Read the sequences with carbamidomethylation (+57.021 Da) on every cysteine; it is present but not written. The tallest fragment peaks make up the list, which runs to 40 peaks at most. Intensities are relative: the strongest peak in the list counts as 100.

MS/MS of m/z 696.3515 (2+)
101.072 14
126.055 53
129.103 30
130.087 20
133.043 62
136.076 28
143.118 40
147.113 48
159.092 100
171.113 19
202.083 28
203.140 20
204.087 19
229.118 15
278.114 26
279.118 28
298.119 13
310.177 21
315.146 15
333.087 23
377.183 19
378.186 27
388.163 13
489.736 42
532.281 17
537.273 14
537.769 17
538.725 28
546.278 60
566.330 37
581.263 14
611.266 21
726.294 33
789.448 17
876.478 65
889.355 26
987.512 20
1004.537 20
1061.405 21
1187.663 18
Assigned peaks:
159.092: imm. W
876.478: y8
147.113: y1
129.103: y1-18
202.083: b2
130.087: y1-17
1004.537: y9
987.512: y9-17
789.448: y7
101.072: imm. Q
388.163: b3
ID: SNWQSAQQTLTK - 90%
Modifications: none; Calculated mass: 1390.6841 Da; Mass error: +3.1 ppm; Intensity explained: 33%; Backbone bonds with an ion: 5 of 11; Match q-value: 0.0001; Protein: Sorting nexin-2 (LOC116297462, A0A6P8IA27); Residues: 389-400; Neutral mass: 1390.688 Da; Cleavage: one end was not made by the enzyme

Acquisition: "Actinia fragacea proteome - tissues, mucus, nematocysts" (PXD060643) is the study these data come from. organism=Actinia fragacea. Recorded for this sample: extract: SDT buffer protein extract, trypsin digest. Proteins were subjected to digestion with trypsin. How were the spectra acquired? On Q Exactive HF, using HCD.